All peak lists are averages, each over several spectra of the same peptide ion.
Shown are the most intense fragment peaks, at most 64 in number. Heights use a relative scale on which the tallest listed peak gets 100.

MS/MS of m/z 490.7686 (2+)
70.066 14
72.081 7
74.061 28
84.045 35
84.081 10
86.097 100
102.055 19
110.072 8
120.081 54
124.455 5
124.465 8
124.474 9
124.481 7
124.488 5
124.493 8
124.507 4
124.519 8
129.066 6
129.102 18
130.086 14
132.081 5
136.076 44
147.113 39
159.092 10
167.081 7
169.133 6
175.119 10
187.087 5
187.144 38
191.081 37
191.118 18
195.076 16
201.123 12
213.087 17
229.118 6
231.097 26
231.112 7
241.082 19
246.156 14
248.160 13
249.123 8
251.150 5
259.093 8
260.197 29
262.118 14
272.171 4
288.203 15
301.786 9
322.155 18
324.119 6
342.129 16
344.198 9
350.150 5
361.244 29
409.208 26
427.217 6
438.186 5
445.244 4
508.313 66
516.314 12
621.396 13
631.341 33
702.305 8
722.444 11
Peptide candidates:
1. EETIFTLK - 0.99
Elemental formula: C45H73N9O15
Intensity explained: 51%
Residues whose order the peaks leave open: none
Fragment assignments: 74.061 = imm(T), 84.045 = imm(E-H2O), 84.081 = imm(K-NH3), 86.097 = imm(L/I), 102.055 = a1+, 120.081 = imm(F), 129.102 = y1-H2O+, 130.086 = y1-NH3+, 147.113 = y1+, 231.097 = a2+, 231.112 = internal-FT-H2O, 241.082 = b2-H2O+, 249.123 = internal-FT, 259.093 = b2+, 260.197 = y2+, 342.129 = b3-H2O+, 361.244 = y3+, 508.313 = y4+, 621.396 = y5+, 722.444 = y6+

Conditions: In terms of species, the sample is from Escherichia coli. Peptide fragmentation: HCD.